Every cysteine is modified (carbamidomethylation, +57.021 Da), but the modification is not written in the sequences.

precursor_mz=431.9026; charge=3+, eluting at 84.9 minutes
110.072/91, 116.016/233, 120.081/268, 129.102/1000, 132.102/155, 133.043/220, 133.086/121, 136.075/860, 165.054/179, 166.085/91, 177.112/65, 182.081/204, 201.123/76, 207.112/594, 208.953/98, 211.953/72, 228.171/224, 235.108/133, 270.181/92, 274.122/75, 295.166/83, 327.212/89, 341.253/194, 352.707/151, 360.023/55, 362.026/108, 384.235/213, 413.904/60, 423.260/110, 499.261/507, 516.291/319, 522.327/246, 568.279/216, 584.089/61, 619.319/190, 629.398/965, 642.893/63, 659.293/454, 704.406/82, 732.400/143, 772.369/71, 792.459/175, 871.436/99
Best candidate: RGLGDCLVKIY, probability 99%
PTMs: only the fixed ones
Elemental formula: C57H96N16O16S
Calculated mass: 1292.6911 Da
Error: -4.0 ppm
Intensity explained: 35%
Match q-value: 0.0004
From protein: ADP/ATP translocase 2 (SLC25A5, P05141)
Organism: Homo sapiens
Residues the ladder does not order: R1-L3
Explained peaks:
110.072/91 "?", 116.016/233 "?", 120.081/268 "?", 129.102/1000 "?", 132.102/155 "?", 133.043/220 "C(cam) immonium", 133.086/121 "?", 136.075/860 "Y immonium", 165.054/179 "?", 166.085/91 "?", 177.112/65 "?", 182.081/204 "y1", 201.123/76 "?", 207.112/594 "?", 208.953/98 "?", 211.953/72 "?", 228.171/224 "?", 235.108/133 "?", 270.181/92 "?", 274.122/75 "?", 295.166/83 "y2", 327.212/89 "b3", 341.253/194 "int. LVK", 352.707/151 "?", 360.023/55 "?", 362.026/108 "?", 384.235/213 "b4", 413.904/60 "?", 423.260/110 "y3", 499.261/507 "b5", 516.291/319 "?", 522.327/246 "y4", 568.279/216 "?", 584.089/61 "?", 619.319/190 "?", 629.398/965 "?", 642.893/63 "?", 659.293/454 "b6", 704.406/82 "?", 732.400/143 "?", 772.369/71 "b7", 792.459/175 "?", 871.436/99 "b8"

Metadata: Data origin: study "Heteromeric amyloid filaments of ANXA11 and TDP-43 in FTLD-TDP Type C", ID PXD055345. In terms of species, the sample is from Homo sapiens. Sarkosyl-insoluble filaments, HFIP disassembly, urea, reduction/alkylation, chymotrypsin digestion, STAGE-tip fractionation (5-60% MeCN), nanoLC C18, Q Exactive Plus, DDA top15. Recorded for this sample: material: prefrontal cortex, sarkosyl-insoluble filament extract; clinical group: FTLD-TDP type C; extract: sarkosyl-insoluble, chymotrypsin digest; fraction: 5. Protein cleavage by chymotrypsin. The instrument was Q Exactive Plus, and the fragmentation method was HCD.